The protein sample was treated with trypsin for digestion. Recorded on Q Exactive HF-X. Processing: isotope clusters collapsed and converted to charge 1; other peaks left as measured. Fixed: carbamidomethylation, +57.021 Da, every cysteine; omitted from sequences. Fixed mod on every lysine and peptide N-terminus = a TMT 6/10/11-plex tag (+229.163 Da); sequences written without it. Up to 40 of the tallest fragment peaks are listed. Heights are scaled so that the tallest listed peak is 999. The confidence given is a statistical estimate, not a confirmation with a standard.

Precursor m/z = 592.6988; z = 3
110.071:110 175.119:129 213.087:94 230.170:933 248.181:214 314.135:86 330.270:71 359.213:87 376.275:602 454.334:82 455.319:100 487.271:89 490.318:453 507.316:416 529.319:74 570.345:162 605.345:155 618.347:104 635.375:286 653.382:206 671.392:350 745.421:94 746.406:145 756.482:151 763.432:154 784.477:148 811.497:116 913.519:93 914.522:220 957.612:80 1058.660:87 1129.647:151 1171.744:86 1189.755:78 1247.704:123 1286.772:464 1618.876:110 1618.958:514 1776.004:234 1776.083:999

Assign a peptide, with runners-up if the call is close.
{"EQIKTLN[Deamidated]NK": 0.99}

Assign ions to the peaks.
230.170 [cleaved tag]; 359.213 [b_1]; 376.275 [y_1]; 487.271 [b_2]; 490.318 [y_2]; 605.345 [y_3]; 635.375 [b_7-17(2+)]; 957.612 [b_4]; 1058.660 [b_5]; 1171.744 [b_6]; 1286.772 [b_7]; 1776.083 [precursor]

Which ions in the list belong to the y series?
y1, y2 and y3.

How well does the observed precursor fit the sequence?
-0.9 ppm, based on a calculated m/z of 592.6993.

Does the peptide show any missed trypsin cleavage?
The sequence shows 1: after K4.

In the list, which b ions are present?
b1, b2, b4, b5, b6 and b7.